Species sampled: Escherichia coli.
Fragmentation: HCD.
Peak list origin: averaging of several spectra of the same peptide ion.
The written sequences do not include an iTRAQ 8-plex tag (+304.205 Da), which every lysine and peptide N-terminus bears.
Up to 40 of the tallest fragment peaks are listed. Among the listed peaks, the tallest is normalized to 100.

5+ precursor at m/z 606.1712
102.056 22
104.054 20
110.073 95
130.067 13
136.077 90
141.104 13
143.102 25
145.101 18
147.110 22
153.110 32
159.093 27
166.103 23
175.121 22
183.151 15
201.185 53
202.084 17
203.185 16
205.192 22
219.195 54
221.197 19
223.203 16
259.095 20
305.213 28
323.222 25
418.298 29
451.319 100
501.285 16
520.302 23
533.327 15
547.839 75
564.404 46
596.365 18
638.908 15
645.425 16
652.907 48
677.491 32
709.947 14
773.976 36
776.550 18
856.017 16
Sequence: LN(deam)KEPIIEYLNSNIVLLK
Posterior probability: 99%
Monoisotopic mass: 3025.8195 Da
Intensity explained: 47%
Backbone bonds with an ion: 10 of 17
Organism: Escherichia coli
Assignments: imm E 102.056, imm Y 136.077, internal NS 202.084, tag ion 305.213, b1+ 418.298, y1+ 451.319, b2+ 533.327, b4++ 547.839, y2+ 564.404, b5++ 596.365, b6++ 652.907, y3+ 677.491, b8++ 773.976, y4+ 776.550